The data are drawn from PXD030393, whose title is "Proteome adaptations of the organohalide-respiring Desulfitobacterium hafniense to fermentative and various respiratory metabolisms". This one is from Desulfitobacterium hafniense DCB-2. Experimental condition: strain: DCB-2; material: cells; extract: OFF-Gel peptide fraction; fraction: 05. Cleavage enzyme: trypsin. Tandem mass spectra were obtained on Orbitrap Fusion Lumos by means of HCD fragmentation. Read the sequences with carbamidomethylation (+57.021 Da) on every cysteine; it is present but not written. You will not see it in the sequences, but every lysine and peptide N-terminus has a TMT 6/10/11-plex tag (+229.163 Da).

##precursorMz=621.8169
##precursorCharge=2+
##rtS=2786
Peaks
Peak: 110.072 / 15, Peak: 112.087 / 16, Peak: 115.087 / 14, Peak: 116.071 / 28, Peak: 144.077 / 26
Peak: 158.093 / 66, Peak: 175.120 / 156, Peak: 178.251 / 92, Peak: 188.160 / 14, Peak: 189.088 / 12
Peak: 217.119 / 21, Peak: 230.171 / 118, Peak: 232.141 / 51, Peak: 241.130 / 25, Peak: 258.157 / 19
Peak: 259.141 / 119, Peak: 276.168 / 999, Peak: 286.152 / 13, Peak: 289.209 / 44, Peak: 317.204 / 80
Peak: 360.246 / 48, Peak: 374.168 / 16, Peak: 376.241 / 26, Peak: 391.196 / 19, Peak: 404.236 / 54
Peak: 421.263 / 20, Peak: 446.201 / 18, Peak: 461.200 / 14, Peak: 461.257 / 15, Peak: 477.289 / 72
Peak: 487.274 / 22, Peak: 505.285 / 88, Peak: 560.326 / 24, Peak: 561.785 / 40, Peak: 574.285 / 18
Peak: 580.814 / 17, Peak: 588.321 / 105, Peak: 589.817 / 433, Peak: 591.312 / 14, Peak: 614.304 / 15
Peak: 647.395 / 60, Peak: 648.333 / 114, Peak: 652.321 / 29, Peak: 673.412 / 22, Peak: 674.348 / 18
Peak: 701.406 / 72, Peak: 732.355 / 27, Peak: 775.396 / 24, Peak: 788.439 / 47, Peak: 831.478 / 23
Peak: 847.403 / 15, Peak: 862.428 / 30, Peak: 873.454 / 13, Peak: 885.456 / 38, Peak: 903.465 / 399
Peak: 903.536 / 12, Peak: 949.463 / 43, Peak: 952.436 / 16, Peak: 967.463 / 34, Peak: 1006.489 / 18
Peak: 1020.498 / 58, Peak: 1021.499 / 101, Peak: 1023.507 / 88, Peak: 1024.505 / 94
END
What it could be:
1. SSTM[+15.9949]ISDTR | 99%
Chemical formula: C46[13C]4H88N13[15N]O20S; Precursor error: +5.5 ppm; Intensity explained: 73%; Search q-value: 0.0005; Neutral mass: 1241.619 Da; Residues the ladder does not order: I5-S6
Fragment annotation: 276.168: y(2) | 589.817: prec-CH4SO 2+ | 903.465: b(7)-CH4SO | 175.120: y(1) | 259.141: y(2)-NH3 | 230.171: intact tag | 588.321: b(4)-CH4SO | 505.285: b(3) | 317.204: b(1) | 701.406: b(5)-CH4SO | 477.289: a(3) | 158.093: y(1)-NH3 | 404.236: b(2) | 788.439: b(6)-CH4SO | 289.209: a(1) | 949.463: b(7)-H2O | 967.463: b(7) | 862.428: y(8)-CH4SO | 652.321: b(4) | 376.241: a(2) | 775.396: y(7)-CH4SO | 487.274: b(3)-H2O | 391.196: y(3) | 258.157: y(2)-H2O | 574.285: y(5)-NH3 | 674.348: y(6)-CH4SO | 112.087: imm(R-NH3) | 374.168: y(3)-NH3 | 461.200: y(4)-NH3 | 591.312: y(5) | 189.088: int(ST)